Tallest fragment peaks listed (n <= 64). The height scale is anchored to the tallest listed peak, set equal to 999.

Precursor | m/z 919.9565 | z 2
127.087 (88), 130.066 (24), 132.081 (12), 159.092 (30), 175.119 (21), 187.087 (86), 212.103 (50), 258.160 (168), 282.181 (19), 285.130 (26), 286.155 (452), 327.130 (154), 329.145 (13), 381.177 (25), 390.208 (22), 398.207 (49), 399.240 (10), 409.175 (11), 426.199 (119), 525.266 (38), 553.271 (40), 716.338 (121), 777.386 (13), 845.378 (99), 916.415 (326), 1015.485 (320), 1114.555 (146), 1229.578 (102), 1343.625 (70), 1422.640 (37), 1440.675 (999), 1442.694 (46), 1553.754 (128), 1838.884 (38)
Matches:
#1 VWLPNDVVAEYYSQR [near certain]
Calculated mass: 1837.8999 Da; Precursor mass error: -0.8 ppm; Matched intensity: 88%; Cleavages seen: 12 of 14; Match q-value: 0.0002
Assigned peaks:
mz,ion
159.092,imm W
175.119,y1
212.103,internal-PN
258.160,a2
286.155,b2
327.130,internal-PND
329.145,internal-NDV
390.208,y3
399.240,b3
426.199,internal-PNDV
525.266,internal-PNDVV
553.271,y4
716.338,y5
777.386,y13 2+
845.378,y6
916.415,y7
1015.485,y8
1114.555,y9
1229.578,y10
1343.625,y11
1440.675,y12
1553.754,y13

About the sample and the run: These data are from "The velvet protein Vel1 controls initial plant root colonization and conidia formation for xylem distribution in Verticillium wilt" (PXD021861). The sample was sourced from Verticillium dahliae JR2. Experimental condition: strain: JR2; material: mycelium; medium: potato dextrose medium; time: 72 h growth; extract: GFP-Trap affinity pull-down. Peptides were generated by digestion with trypsin. The mass spectrometer used for acquisition was Q Exactive HF. Processing: isotope clusters collapsed and converted to charge 1; other peaks left as measured.